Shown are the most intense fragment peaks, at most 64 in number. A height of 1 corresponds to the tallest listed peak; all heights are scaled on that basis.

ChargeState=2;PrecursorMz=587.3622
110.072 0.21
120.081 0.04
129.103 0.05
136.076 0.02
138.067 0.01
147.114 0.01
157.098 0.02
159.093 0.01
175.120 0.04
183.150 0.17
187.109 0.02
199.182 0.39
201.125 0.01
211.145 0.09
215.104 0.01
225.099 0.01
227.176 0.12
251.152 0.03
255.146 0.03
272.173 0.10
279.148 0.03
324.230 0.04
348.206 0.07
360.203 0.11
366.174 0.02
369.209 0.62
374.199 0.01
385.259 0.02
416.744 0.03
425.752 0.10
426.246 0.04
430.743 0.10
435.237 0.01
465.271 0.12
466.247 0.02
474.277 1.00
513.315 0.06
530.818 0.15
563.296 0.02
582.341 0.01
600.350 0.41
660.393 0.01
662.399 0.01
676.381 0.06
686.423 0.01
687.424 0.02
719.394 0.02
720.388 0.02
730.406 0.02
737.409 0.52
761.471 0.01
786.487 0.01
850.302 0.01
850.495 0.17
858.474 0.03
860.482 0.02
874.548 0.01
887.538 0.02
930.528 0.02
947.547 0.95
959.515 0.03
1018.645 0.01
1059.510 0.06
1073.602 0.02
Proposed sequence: ILPLHSQIPR
How sure: 99%
Elemental formula: C54H92N16O13
Monoisotopic mass: 1172.7030 Da
Error: +5.8 ppm
Bonds covered: 9 of 9
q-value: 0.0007
Protein match: ATP-dependent RNA helicase A (DHX9, Q08211)
Protein positions: 683-692
Taxon: Homo sapiens
Assigned peaks: 175.120 [y(1)], 272.173 [y(2)], 385.259 [y(3)], 513.315 [y(4)], 600.350 [y(5)], 737.409 [y(6)], 369.209 [y(6)²⁺], 850.495 [y(7)], 425.752 [y(7)²⁺], 947.547 [y(8)], 474.277 [y(8)²⁺], 530.818 [y(9)²⁺], 227.176 [b(2)], 324.230 [b(3)], 255.146 [y(2)-NH3], 582.341 [y(5)-H2O], 719.394 [y(6)-H2O], 720.388 [y(6)-NH3], 360.203 [y(6)-H2O²⁺], 416.744 [y(7)-H2O²⁺], 930.528 [y(8)-NH3], 465.271 [y(8)-H2O²⁺], 199.182 [a(2)], 183.150 [internal LP-CO], 211.145 [internal LP], 225.099 [internal HS], 251.152 [internal LH], 348.206 [internal PLH], 435.237 [internal PLHS], 466.247 [internal LHSQ], 563.296 [internal PLHSQ], 676.381 [internal PLHSQI], 110.072 [immonium H]

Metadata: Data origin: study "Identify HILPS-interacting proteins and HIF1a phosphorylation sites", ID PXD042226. In terms of species, the sample is from Homo sapiens. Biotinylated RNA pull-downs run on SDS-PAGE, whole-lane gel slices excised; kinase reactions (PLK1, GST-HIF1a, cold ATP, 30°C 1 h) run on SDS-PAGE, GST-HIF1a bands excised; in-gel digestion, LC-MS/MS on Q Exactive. Conditions of this sample: material: RNA pull-down eluate; treatment: bait: biotinylated sense HILPS RNA. Protease: trypsin. Acquisition: HCD on Q Exactive.